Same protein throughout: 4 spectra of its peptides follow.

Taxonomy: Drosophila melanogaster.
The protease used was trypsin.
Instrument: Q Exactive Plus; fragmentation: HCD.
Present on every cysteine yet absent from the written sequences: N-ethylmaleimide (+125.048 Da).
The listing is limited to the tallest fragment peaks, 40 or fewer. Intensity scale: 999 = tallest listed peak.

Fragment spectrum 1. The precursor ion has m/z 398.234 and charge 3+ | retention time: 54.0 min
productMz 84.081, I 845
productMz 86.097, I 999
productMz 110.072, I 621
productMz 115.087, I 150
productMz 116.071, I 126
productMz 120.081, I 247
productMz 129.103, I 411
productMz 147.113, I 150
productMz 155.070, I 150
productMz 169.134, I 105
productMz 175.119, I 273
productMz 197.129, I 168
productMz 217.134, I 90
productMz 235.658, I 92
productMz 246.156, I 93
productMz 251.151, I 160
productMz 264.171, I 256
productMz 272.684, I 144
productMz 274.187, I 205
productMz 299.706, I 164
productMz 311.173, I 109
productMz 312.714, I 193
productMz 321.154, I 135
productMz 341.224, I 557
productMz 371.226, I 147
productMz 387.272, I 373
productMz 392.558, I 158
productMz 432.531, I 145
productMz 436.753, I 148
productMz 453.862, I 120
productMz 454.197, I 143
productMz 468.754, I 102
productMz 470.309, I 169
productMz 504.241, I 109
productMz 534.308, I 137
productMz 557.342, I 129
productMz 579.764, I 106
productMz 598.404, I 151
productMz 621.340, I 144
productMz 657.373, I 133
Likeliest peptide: KKPFASM[Oxidation]LVR, 0.99
Fragment assignments:
* 86.097 = immonium L/I
* 84.081 = immonium K-NH3
* 129.103 = b2++
* 387.272 = y3
* 175.119 = y1
* 120.081 = immonium F
* 274.187 = y2
* 470.309 = y4-CH4SO
* 392.558 = precursor-NH3+++
* 436.753 = y8-CH4SO++
* 621.340 = y5
* 534.308 = y4
* 557.342 = y5-CH4SO
* 311.173 = y5++
* 468.754 = y8++

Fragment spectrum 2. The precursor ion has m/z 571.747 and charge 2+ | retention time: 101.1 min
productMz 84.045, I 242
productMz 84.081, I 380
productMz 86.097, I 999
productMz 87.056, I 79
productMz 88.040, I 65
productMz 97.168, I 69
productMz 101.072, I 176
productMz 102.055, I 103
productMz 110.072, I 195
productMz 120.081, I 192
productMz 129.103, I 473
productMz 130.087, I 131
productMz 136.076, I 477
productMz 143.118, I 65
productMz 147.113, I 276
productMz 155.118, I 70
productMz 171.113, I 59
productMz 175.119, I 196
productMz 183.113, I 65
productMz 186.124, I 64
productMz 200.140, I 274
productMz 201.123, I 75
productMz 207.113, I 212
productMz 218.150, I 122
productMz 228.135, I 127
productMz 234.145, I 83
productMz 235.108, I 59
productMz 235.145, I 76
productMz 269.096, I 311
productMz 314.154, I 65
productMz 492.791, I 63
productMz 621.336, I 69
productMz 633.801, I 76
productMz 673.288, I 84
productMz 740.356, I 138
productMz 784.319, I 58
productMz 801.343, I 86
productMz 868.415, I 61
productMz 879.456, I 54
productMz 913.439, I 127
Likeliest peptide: CLQM[Oxidation]EYSK, 0.99
Fragment assignments:
* 86.097 = immonium L/I
* 136.076 = immonium Y
* 129.103 = y1-H2O
* 84.081 = immonium K-NH3
* 147.113 = y1
* 84.045 = immonium E-H2O
* 101.072 = immonium Q
* 130.087 = y1-NH3
* 102.055 = immonium E
* 801.343 = y6
* 673.288 = y5
* 234.145 = y2
* 314.154 = a2
* 784.319 = y6-NH3

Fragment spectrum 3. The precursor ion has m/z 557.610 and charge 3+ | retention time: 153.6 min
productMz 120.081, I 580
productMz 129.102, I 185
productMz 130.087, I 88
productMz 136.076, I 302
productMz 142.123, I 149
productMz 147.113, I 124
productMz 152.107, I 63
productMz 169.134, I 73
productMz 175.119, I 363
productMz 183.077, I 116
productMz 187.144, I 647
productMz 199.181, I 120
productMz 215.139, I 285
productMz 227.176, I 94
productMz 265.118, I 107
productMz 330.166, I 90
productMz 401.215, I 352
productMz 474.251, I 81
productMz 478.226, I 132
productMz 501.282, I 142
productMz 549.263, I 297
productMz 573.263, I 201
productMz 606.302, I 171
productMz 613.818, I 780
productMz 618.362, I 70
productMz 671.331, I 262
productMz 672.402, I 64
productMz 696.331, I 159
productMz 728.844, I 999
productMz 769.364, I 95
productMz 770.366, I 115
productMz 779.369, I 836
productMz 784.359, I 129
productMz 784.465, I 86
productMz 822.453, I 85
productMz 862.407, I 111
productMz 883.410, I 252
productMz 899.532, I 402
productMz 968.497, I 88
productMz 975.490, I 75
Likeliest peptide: LTDDFRNLFATSDR, 0.99
Fragment assignments:
* 728.844 = y12++
* 779.369 = y13++
* 613.818 = y10++
* 187.144 = a2
* 120.081 = immonium F
* 175.119 = y1
* 549.263 = y5
* 215.139 = b2
* 671.331 = y11++
* 696.331 = y6
* 478.226 = y4
* 770.366 = y13-H2O++
* 862.407 = b7
* 330.166 = b3
* 975.490 = b8

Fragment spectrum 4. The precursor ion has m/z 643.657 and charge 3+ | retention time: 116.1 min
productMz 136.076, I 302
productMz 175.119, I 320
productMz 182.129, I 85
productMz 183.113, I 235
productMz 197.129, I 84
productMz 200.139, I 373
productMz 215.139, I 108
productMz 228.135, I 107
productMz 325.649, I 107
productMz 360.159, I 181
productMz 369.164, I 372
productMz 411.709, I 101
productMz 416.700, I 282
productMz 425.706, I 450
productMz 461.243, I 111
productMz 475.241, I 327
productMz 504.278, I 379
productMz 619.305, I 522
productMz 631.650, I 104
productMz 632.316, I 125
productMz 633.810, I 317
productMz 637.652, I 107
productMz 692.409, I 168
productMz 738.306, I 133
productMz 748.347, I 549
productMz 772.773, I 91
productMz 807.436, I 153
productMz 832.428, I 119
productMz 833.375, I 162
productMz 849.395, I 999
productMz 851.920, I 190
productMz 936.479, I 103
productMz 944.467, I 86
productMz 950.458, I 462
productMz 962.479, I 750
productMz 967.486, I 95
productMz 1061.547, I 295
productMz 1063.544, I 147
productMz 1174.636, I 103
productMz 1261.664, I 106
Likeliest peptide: QVTDSHSLVLTEDSLER, 0.99
Fragment assignments:
* 849.395 = y7
* 962.479 = y8
* 748.347 = y6
* 619.305 = y5
* 950.458 = b9-NH3
* 425.706 = b8-H2O++
* 504.278 = y4
* 200.139 = a2
* 369.164 = b7-H2O++
* 475.241 = b9-H2O++
* 175.119 = y1
* 1061.547 = y9
* 1063.544 = b10-NH3
* 738.306 = b7-NH3
* 215.139 = int LT
* 228.135 = b2
* 325.649 = b6-H2O++
* 637.652 = precursor-H2O+++
* 1261.664 = y11
* 1174.636 = y10
* 967.486 = b9
* 944.467 = y8-H2O
* 197.129 = int LT-H2O

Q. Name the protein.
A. Girdin, isoform A (Girdin, Q9VZT7).

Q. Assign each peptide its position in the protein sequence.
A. QVTDSHSLVLTEDSLER (162-178), LTDDFRNLFATSDR (980-993), CLQMEYSK (1035-1042), KKPFASMLVR (1128-1137).

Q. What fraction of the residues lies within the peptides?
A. The peptides cover 49 of the 1381 residues, i.e. 4%.